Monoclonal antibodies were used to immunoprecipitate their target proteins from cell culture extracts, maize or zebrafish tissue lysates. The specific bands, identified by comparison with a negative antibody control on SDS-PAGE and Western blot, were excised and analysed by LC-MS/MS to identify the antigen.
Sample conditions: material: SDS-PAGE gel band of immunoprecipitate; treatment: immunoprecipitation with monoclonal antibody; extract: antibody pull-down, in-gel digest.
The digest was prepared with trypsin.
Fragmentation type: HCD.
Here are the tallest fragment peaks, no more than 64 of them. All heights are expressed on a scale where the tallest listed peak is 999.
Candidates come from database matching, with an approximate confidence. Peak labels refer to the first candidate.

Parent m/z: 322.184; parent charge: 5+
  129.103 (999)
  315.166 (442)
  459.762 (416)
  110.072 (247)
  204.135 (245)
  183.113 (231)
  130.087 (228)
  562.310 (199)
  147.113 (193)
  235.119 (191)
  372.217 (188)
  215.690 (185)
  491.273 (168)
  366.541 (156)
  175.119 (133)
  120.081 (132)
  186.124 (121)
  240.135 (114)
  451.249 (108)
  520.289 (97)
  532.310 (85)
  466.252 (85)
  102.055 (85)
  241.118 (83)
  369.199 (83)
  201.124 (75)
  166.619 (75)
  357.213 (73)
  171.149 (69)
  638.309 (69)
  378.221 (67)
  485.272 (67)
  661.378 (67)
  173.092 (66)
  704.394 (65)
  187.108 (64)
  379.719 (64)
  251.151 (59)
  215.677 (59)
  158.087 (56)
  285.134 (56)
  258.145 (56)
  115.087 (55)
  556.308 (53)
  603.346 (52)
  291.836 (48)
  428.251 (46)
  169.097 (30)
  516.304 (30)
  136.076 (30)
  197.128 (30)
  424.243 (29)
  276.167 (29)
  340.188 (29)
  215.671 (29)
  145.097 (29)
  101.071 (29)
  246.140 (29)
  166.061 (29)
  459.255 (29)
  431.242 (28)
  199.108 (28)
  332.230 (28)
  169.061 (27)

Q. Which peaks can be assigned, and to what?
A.
147.11 → y1 +K
204.14 → y2 +G
258.15 → b2 +KE
357.21 → b3 +V
428.25 → b4 +A
485.27 → b5 +G
556.31 → b6 +A
459.76 → b9 2+ +KPH
516.30 → b10 2+ +I
378.22 → b11 3+ +T
129.10 → y1-H2O
130.09 → y1-NH3
186.12 → y2-H2O
187.11 → y2-NH3
315.17 → y3-H2O
158.09 → y3-H2O 2+
240.14 → b2-H2O
241.12 → b2-NH3
340.19 → b3-NH3
451.25 → b9-NH3 2+
520.29 → internal-PHITA
102.06 → imm(E)
110.07 → imm(H)

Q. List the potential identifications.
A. KEVAGAKPHITAAEGK (prob. 0.99)